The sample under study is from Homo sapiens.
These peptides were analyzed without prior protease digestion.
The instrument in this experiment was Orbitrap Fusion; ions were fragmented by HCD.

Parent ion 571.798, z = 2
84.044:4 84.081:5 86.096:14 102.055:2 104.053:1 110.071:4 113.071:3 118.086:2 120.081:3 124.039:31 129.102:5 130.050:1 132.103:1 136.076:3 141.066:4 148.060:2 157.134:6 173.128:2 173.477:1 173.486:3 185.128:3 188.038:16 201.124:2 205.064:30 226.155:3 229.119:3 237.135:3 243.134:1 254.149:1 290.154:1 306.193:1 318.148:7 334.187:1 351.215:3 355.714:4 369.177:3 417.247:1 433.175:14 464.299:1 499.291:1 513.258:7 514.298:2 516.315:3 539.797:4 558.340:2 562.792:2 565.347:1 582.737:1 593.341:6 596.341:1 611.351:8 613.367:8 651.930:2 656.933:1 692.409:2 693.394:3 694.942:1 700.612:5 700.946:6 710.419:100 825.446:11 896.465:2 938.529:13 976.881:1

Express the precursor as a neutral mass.
1141.581 Da; that is (m/z − 1.00728) times 2.

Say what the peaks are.
118.086 → y1 +V
516.315 → y4 +RIE
613.367 → y5 +P
710.419 → y6 +P
355.714 → y6++
825.446 → y7 +D
938.529 → y8 +L
205.064 → b2 +GM[+15.9949]
318.148 → b3 +L
433.175 → b4 +D
896.465 → b8
513.258 → b9++ +E
229.119 → y2-H2O
499.291 → y4-NH3
596.341 → y5-NH3
692.409 → y6-H2O
693.394 → y6-NH3
141.066 → b2-CH4SO
254.149 → b3-CH4SO
369.177 → b4-CH4SO
290.154 → a3
539.797 → precursor-CH4SO++
562.792 → precursor-H2O++
243.134 → internal IE
351.215 → internal PPR
464.299 → internal PPRI
593.341 → internal PPRIE
84.044 → imm. E-H2O
86.096 → imm. L/I
102.055 → imm. E
104.053 → imm. M

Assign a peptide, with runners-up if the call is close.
{"GM[+15.9949]LDPPRIEV": "99%"}